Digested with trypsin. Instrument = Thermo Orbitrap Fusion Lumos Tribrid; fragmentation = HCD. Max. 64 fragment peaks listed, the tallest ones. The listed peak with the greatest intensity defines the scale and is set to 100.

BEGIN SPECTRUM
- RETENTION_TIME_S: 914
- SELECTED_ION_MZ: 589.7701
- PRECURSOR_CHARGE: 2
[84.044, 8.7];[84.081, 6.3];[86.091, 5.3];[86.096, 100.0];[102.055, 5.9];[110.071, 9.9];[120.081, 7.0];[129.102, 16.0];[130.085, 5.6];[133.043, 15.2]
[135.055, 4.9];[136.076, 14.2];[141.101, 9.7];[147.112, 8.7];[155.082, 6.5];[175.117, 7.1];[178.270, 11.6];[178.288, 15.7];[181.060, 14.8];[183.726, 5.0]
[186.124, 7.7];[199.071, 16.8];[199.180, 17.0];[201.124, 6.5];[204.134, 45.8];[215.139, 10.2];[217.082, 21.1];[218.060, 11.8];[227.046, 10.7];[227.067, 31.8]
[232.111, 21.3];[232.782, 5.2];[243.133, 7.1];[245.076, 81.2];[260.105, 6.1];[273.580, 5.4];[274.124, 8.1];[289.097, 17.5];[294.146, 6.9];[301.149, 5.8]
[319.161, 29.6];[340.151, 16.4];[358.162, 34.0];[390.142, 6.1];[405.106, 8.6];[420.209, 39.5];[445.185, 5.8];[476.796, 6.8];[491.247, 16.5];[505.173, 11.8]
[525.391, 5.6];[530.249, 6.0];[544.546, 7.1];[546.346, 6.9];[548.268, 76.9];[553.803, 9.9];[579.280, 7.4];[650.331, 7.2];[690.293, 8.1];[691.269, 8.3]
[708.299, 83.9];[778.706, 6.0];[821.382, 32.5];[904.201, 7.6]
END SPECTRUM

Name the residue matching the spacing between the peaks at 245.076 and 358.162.
Delta = 113.086; match: leucine or isoleucine (L/I) (residue mass 113.084).

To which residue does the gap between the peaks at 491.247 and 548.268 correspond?
Observed difference: 57.021. Matching residue: glycine (G). Residue mass: 57.021.

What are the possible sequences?
EDLLC(+57.02)GATDGK
Confidence: 99%

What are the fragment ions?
[(84.04, "Imm-E-H2O"), (84.08, "Imm-K-NH3"), (86.10, "Imm-L/I"), (102.06, "a1"), (129.10, "y1-H2O"), (130.09, "y1-NH3"), (133.04, "Imm-C(cam)"), (147.11, "y1"), (186.12, "y2-H2O"), (204.13, "y2"), (217.08, "a2"), (218.06, "C(+57.02)G internal"), (227.07, "b2-H2O"), (245.08, "b2"), (274.12, "LC(+57.02) internal"), (289.10, "C(+57.02)GA internal"), (301.15, "y3-H2O"), (319.16, "y3"), (340.15, "b3-H2O"), (358.16, "b3"), (390.14, "C(+57.02)GAT internal"), (420.21, "y4"), (491.25, "y5"), (548.27, "y6"), (690.29, "y7-H2O"), (691.27, "y7-NH3"), (708.30, "y7"), (821.38, "y8")]

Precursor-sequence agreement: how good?
By calculation the m/z is 589.7715, which means an error of -2.4 ppm.

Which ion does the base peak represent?
At m/z 86.096 the ion is Imm-L/I, which denotes the immonium ion of leucine or isoleucine.

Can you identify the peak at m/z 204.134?
Peak at m/z 204.134, assigned y2: the last 2 residues (GK), charge 1+.

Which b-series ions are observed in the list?
b2 and b3.